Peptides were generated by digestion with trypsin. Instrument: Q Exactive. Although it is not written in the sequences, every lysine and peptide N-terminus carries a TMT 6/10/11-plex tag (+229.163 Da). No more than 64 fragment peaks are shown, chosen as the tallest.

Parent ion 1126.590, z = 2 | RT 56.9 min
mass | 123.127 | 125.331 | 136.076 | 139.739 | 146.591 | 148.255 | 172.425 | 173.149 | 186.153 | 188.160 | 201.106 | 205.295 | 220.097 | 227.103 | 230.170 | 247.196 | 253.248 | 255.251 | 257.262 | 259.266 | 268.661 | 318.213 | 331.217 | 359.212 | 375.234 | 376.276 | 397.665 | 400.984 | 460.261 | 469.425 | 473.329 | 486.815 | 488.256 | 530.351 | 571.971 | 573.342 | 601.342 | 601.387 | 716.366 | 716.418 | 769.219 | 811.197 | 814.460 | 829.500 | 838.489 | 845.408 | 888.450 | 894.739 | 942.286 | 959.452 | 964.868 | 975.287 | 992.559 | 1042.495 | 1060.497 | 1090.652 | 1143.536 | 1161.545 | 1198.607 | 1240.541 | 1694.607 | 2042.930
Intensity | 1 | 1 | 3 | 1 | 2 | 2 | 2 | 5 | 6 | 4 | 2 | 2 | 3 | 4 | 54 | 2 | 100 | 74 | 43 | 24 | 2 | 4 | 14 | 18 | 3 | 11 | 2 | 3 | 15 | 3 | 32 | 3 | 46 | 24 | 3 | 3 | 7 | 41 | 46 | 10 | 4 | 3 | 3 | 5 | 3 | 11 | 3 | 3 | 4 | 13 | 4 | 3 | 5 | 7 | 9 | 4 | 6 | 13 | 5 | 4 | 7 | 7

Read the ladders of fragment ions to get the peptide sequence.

The precursor's neutral mass is 2251.165 Da, given m/z 1126.590 and charge 2+.

Beginning at water plus a proton (19.018), read the y ions from the C-terminus:
y1 376.276: +357.258 = K(+229.16)
y2 473.329: +97.053 = P
y3 530.351: +57.022 = G
y4 601.387: +71.036 = A
y5 716.418: +115.031 = D
y6 829.500: +113.082 = L/I
y7 992.559: +163.059 = Y
From the end of the y ladder to the whole peptide (MH+): 1259.61 = a stretch of undetermined residues

b ladder (N-terminus first), start = proton (1.007):
b1 359.212: +358.205 = E with the terminal +229.16
b2 488.256: +129.044 = E
b3 601.342: +113.086 = L/I
b4 716.366: +115.024 = D
b5 845.408: +129.042 = E
b6 959.452: +114.044 = N
b7 1060.497: +101.045 = T
b8 1161.545: +101.048 = T

From b 1161.545, y 992.559 and the neutral mass: 99.08 = V

The peptide comes out as EEIDENTTVYIDAGPK, calculated mass 2251.163 Da. These steps cannot tell L from I.

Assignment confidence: 99%
Ion assignments: 136.076 immonium Y, 230.170 tag ion, 331.217 a1, 359.212 b1, 376.276 y1, 460.261 a2, 473.329 y2, 488.256 b2, 530.351 y3, 573.342 a3, 601.342 b3, 601.387 y4, 716.366 b4, 716.418 y5, 829.500 y6, 845.408 b5, 959.452 b6, 992.559 y7, 1042.495 b7-H2O, 1060.497 b7, 1143.536 b8-H2O, 1161.545 b8